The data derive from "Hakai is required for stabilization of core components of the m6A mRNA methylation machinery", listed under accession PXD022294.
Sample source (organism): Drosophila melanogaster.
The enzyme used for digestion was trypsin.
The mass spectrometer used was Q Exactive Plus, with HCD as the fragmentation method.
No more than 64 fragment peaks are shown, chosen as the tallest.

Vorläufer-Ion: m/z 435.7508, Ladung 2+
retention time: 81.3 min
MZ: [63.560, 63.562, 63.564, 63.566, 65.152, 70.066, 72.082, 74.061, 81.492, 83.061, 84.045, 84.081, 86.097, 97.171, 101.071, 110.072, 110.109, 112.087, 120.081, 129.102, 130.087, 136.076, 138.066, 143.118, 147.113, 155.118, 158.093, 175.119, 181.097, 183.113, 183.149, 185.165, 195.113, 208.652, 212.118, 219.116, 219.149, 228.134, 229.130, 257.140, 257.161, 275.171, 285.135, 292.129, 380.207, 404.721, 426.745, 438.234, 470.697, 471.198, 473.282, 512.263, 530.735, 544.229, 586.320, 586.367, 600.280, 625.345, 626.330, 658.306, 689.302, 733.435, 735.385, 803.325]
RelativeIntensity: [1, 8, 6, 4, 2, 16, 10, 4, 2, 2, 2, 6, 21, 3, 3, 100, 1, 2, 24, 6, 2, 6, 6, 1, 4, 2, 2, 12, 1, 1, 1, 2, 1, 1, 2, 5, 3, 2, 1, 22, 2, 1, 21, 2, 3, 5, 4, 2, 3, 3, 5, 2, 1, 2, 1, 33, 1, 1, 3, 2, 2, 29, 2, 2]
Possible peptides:
* HFLNLAR: firm
Mods: none | Theoretical neutral mass: 869.4872 Da | Error: -0.1 ppm | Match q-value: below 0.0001 | Protein's organism: Drosophila melanogaster | Order not shown by the fragments: none
Peak identities:
y1	175.119
y4	473.282
y5	586.367
y6	733.435
b2	285.135
b4	512.263
b5	625.345
y1-NH3	158.093
y2-NH3	229.130
b3-H2O	380.207
a2	257.140
parent-H2O^2+	426.745
internal LN	228.134
imm L/I	86.097
imm H	110.072
imm R-NH3	112.087
imm F	120.081